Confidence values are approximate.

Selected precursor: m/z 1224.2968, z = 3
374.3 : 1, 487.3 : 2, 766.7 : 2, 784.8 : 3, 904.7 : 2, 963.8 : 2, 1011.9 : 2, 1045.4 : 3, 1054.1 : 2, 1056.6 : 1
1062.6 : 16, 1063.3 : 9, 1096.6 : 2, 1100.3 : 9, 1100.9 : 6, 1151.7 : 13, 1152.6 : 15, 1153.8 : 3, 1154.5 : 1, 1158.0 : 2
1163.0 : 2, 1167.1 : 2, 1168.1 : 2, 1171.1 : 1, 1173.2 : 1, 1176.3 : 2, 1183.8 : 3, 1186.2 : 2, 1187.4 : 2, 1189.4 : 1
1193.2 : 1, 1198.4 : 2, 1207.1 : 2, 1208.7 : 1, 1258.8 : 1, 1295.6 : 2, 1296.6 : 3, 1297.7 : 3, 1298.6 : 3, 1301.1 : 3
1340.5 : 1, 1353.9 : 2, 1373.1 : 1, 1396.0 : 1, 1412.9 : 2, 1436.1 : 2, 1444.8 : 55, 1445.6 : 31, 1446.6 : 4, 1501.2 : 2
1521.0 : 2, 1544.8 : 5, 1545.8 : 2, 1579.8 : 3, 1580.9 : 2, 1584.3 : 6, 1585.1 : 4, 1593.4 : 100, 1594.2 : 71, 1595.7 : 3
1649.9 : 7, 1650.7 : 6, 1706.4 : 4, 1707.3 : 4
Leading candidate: LFILPSIPSLEEGADGSEGYDQILDEVLSLSHVK (prob. 90%)
PTMs: none
Molecular formula: C165H260N38O56
Calculated mass: 3669.8665 Da
Error: +0.6 ppm
Protein: Uncharacterized protein (SELMODRAFT_177598, D8S7K4)
Location: 131-164
Measured neutral mass: 3669.869 Da
Peak assignments:
374.3 : 1 "?", 487.3 : 2 "b4", 766.7 : 2 "?", 784.8 : 3 "?", 904.7 : 2 "?", 963.8 : 2 "?", 1011.9 : 2 "?", 1045.4 : 3 "y19 2+", 1054.1 : 2 "?", 1056.6 : 1 "?"
1062.6 : 16 "y30 3+", 1063.3 : 9 "?", 1096.6 : 2 "?", 1100.3 : 9 "y31 3+", 1100.9 : 6 "?", 1151.7 : 13 "?", 1152.6 : 15 "?", 1153.8 : 3 "?", 1154.5 : 1 "?", 1158.0 : 2 "?"
1163.0 : 2 "?", 1167.1 : 2 "?", 1168.1 : 2 "?", 1171.1 : 1 "?", 1173.2 : 1 "?", 1176.3 : 2 "?", 1183.8 : 3 "?", 1186.2 : 2 "?", 1187.4 : 2 "?", 1189.4 : 1 "?"
1193.2 : 1 "?", 1198.4 : 2 "?", 1207.1 : 2 "?", 1208.7 : 1 "?", 1258.8 : 1 "?", 1295.6 : 2 "?", 1296.6 : 3 "?", 1297.7 : 3 "?", 1298.6 : 3 "?", 1301.1 : 3 "?"
1340.5 : 1 "?", 1353.9 : 2 "?", 1373.1 : 1 "?", 1396.0 : 1 "?", 1412.9 : 2 "?", 1436.1 : 2 "?", 1444.8 : 55 "?", 1445.6 : 31 "?", 1446.6 : 4 "?", 1501.2 : 2 "?"
1521.0 : 2 "?", 1544.8 : 5 "?", 1545.8 : 2 "?", 1579.8 : 3 "?", 1580.9 : 2 "?", 1584.3 : 6 "?", 1585.1 : 4 "?", 1593.4 : 100 "?", 1594.2 : 71 "?", 1595.7 : 3 "y14"
1649.9 : 7 "?", 1650.7 : 6 "?", 1706.4 : 4 "?", 1707.3 : 4 "?"

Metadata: organism=Selaginella moellendorffii. Conditions of this sample: run type: fraction series; material: green tissue; extract: native protein extract, size exclusion chromatography; fraction: SEC fraction 26. Proteins were subjected to digestion with trypsin. Mass spectrometer: Orbitrap Fusion Lumos. Fragments were measured at unit resolution, so match them within 0.5 m/z.